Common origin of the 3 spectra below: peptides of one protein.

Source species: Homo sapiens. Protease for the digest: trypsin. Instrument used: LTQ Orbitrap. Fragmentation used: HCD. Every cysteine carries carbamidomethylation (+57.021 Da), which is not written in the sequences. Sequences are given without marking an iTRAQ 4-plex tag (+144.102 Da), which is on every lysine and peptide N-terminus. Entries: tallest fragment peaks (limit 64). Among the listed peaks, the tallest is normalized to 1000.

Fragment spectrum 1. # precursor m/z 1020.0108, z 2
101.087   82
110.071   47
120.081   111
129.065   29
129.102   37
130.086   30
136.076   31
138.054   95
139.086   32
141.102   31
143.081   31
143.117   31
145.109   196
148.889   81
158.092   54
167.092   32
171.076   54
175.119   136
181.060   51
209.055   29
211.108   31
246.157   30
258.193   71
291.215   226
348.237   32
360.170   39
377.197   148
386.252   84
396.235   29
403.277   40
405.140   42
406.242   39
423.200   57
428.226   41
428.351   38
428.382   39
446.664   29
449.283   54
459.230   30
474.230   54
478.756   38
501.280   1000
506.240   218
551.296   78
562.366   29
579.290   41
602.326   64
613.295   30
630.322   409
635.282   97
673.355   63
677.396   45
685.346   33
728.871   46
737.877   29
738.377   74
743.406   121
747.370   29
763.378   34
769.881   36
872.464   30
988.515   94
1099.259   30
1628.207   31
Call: LQDEIQNM(+15.99)KEEMAR (99%)
Annotated peaks:
501.280: b3
630.322: b4
506.240: y4
145.109: whole tag
377.197: y3
175.119: y1
743.406: b5
635.282: y5
386.252: b2
258.193: b1
602.326: a4
158.092: y1-NH3
360.170: y3-NH3
769.881: y11^2+
613.295: b4-NH3
246.157: y2
737.877: y11-CH4SO^2+

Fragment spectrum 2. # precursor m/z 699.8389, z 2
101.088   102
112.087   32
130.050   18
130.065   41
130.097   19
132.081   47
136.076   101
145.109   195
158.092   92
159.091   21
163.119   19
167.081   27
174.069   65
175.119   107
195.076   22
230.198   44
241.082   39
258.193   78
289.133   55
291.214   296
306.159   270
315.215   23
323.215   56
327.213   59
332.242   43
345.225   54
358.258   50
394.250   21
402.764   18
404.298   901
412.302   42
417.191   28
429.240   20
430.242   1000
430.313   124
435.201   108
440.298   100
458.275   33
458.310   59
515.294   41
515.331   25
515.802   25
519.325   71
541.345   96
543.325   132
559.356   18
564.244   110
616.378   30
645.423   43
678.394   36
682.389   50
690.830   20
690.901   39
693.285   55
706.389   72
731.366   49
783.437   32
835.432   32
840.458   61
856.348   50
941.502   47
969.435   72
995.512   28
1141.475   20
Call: LGDLYEEEMR (99%)
Annotated peaks:
430.242: b3
306.159: y2
145.109: whole tag
543.325: b4
564.244: y4
435.201: y3
175.119: y1
136.076: Imm-Y
158.092: y1-NH3
258.193: b1
706.389: b5
969.435: y7
693.285: y5
289.133: y2-NH3
856.348: y6
230.198: a1
678.394: a5
835.432: b6
112.087: Imm-R-NH3
417.191: y3-H2O
515.331: a4
315.215: b2
690.830: p-H2O^2+
1141.475: y9

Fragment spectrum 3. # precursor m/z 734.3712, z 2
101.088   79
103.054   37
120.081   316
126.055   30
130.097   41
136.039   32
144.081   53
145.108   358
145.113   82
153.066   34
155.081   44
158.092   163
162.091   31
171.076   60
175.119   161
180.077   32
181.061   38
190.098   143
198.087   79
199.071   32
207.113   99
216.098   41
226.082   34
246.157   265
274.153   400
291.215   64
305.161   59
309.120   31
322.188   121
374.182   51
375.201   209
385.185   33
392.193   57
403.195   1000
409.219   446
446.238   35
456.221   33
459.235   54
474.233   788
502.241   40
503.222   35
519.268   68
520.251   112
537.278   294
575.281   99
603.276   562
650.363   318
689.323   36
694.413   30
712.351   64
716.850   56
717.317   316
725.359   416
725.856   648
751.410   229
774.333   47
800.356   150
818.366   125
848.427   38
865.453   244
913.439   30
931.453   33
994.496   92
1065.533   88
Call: EEAENTLQSFR (90%)
Annotated peaks:
403.195: b2
474.233: b3
725.856: p-NH3^2+
603.276: b4
409.219: y3
725.359: p-H2O^2+
274.153: b1
145.108: whole tag
650.363: y5
717.317: b5
120.081: Imm-F
537.278: y4
246.157: a1
865.453: y7
751.410: y6
375.201: a2
158.092: y1-NH3
175.119: y1
800.356: b6-H2O
818.366: b6
322.188: y2
520.251: y4-NH3
575.281: a4
994.496: y8
1065.533: y9
198.087: NT-H2O internal
519.268: y4-H2O
305.161: y2-NH3
392.193: y3-NH3
216.098: NT internal
848.427: y7-NH3
689.323: a5
446.238: a3
385.185: b2-H2O
456.221: b3-H2O
931.453: b7
913.439: b7-H2O

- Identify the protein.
  Vimentin (VIM, P08670).

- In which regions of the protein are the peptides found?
  LGDLYEEEMR (146-155), EEAENTLQSFR (197-207), LQDEIQNMKEEMAR (365-378).

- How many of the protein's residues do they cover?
  Of 466 residues, they cover 35 (8%).